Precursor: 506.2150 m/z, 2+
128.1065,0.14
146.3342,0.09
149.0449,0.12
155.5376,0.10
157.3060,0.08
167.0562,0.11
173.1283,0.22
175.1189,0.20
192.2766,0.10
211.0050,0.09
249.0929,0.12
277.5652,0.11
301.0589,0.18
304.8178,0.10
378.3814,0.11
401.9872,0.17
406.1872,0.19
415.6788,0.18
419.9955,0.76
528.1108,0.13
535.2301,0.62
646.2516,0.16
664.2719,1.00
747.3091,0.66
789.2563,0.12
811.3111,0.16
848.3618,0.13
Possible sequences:
1. VTM[Oxidation]EEAC[Carbamidomethyl]R, 99%
Modifications: oxidation on M3 and carbamidomethylation on C7
Error: -0.7 ppm
Explained intensity: 54%
Bonds covered: 5 of 7
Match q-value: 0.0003
Organism: Mus musculus
Neutral mass: 1010.415 Da
Ion assignments:
173.1283: a2
175.1189: y1
249.0929: int TM[Oxidation]
406.1872: y3
535.2301: y4
664.2719: y5
747.3091: y6-CH4SO
811.3111: y6
848.3618: y7-CH4SO

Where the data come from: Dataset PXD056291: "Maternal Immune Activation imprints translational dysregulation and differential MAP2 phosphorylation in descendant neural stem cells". Sampled organism(s): Mus musculus. The protease used was trypsin. Source instrument: Q Exactive.